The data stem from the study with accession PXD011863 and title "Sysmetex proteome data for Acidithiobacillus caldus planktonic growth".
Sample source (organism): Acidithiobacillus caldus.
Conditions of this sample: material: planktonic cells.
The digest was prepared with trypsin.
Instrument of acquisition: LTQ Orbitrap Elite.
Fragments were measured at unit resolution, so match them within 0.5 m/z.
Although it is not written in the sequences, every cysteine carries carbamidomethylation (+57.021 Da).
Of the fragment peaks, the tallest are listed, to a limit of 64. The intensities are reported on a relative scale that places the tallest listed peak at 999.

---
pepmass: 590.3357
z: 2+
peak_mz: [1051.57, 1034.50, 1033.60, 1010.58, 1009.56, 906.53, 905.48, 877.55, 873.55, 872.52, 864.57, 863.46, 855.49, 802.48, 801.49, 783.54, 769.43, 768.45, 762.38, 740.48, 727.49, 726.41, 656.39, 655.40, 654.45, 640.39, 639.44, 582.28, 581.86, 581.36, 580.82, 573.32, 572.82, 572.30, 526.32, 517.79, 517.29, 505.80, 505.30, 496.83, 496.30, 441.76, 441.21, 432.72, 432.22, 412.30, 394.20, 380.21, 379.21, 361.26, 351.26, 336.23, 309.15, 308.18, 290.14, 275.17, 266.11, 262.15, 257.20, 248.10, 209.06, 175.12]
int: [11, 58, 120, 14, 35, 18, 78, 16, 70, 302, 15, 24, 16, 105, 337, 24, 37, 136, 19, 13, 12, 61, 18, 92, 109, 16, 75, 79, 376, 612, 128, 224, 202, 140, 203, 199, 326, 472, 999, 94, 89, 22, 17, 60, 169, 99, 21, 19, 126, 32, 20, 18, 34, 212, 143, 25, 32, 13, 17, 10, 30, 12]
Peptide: AVHAFLEHKK 0.99
PTMs: none
Precursor mass error: +0.7 ppm
Bond coverage: 8 of 9
Source protein: Probable periplasmic serine endoprotease DegP-like (BAE27_11610, A0A1E7YVL6)
Residues: 282-291
Protein's organism: Acidithiobacillus caldus
Observed mass: 1178.657 Da
Order taken from the database: A1-V2
Peaks accounted for:
505.30  y8^2
581.36  prec-H2O^2
801.49  y6
517.29  b9^2
872.52  y7
308.18  b3
526.32  b5
290.14  b3-H2O
768.45  b7
379.21  b4
1033.60  b9
654.45  y5
802.48  y6+i
412.30  y3
496.30  y8-H2O^2
905.48  b8
639.44  b6
873.55  y7+i
1034.50  b9+i
769.43  b7+i
1009.56  y8
361.26  b4-H2O
275.17  y2
783.54  y6-H2O
394.20  y3-H2O
351.26  a4
380.21  b4+i
906.53  b8+i
640.39  b6+i
1010.58  y8+i